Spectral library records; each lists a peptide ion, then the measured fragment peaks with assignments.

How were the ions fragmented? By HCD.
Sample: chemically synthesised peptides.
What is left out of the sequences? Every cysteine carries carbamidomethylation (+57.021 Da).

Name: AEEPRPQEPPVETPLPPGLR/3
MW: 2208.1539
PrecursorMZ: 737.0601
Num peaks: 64
173.0921 56 a2
183.1493 59 int. PL-CO
201.0871 118 b2
211.1442 64 int. PL
244.1654 21
266.1862 35
270.1687 226 y5++
294.1815 46 int. PPV
326.1713 22 int. PVE
330.1296 61 b3
375.2374 338 y7++
423.2242 105 int. EPPV
425.7610 127 y8++
442.2770 38 y4
454.3027 39
469.2216 23 b8++
506.2629 34
517.7493 130 b9++
524.2724 72 int. PPVET
539.3306 522 y5
566.2750 153 b10++
583.2861 49 b5
588.3427 28 y11++
601.8122 85
606.8037 31 b11-H2O++
608.3199 33 int. PRPQE
615.8101 199 b11++
627.8649 84 y12-H2O++
636.8696 496 y12++
652.4146 65 y6
666.3341 33
680.3310 201 b6
705.3677 49 int. PRPQEP
708.3474 24
708.8396 34
717.3613 25
718.3380 26
721.8494 82 b13-H2O++
725.3887 35
730.8556 417 b13++
731.0566 298 p-H2O+++
749.4675 999 y7
770.3812 30 b14-H2O++
770.8810 35 b14-H2O++ isotope
779.3800 33 b14++
779.8887 38 b14++ isotope
808.3911 37 b7
835.9249 73 b15++
850.5154 208 y8
909.4499 28
932.0154 21 y17-NH3++
937.4384 535 b8
940.5248 87 y17++
961.5566 35
979.5604 190 y9
1005.0510 37 y18++
1005.5490 64 y18++ isotope
1034.4922 48 b9
1078.6248 38 y10
1175.6840 54 y11
1230.6140 118 b11
1359.6570 95 b12
1442.6896 21 b13-H2O
1460.7017 138 b13
Estimated confidence: 99%